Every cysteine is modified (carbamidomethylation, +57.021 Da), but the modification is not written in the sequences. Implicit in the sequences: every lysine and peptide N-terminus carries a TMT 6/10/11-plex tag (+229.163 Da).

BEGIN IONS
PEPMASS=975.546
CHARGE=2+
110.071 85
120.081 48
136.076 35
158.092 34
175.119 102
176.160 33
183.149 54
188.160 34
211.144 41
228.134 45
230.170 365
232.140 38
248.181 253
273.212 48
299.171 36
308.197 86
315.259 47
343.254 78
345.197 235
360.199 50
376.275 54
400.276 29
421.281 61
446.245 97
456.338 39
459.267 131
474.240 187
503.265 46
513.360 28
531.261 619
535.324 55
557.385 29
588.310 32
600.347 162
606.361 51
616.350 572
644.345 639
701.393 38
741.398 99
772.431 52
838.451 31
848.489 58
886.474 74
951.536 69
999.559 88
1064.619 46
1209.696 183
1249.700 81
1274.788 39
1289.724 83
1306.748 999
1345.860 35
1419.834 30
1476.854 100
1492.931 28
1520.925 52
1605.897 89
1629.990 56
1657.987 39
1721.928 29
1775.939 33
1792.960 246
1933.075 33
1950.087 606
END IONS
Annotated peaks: [(175.12, "y1"), (232.14, "y2"), (360.20, "y3"), (459.27, "y4"), (588.31, "y5"), (701.39, "y6"), (772.43, "y7"), (886.47, "y8"), (999.56, "y9"), (1209.70, "y11"), (1306.75, "y12"), (1419.83, "y13"), (1476.85, "y14"), (1605.90, "y15"), (345.20, "b1"), (474.24, "b2"), (531.26, "b3"), (644.35, "b4"), (741.40, "b5"), (838.45, "b6"), (951.54, "b7"), (1064.62, "b8"), (1249.70, "b10"), (158.09, "y1-NH3"), (1289.72, "y12-NH3"), (446.25, "a2"), (503.27, "a3"), (616.35, "a4"), (1950.09, "precursor"), (183.15, "internal-LP-CO"), (211.14, "internal-LP"), (228.13, "internal-LN"), (299.17, "internal-LNA"), (308.20, "internal-LPP"), (421.28, "internal-LPPI"), (535.32, "internal-PPILN"), (606.36, "internal-PPILNA"), (230.17, "tag ion")]
Possible sequences:
1. DEGLPPILNALEVQGR [99%]
Modified residues: only the fixed ones
Formula: C83[13C]4H145N22[15N]O27
Calculated monoisotopic mass: 1949.0785 Da
Cleavages seen: 15 of 15
Source protein: ATP synthase F(1) complex subunit beta, mitochondrial (ATP5F1B, P06576)
Species: Homo sapiens
Specificity: one end was not made by the enzyme
Stretches of unproven order: none

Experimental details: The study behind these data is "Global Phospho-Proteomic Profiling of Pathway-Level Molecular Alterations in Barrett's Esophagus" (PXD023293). Source species: Homo sapiens. Sample details: material: esophageal biopsy; multiplexed: Barrett's esophagus, paired adjacent normal and non-Barrett's control biopsies. The sample was digested using trypsin. The experiment used Q Exactive HF-X as its mass spectrometer. Fragments with a clear isotope pattern were recalculated as singly charged ions.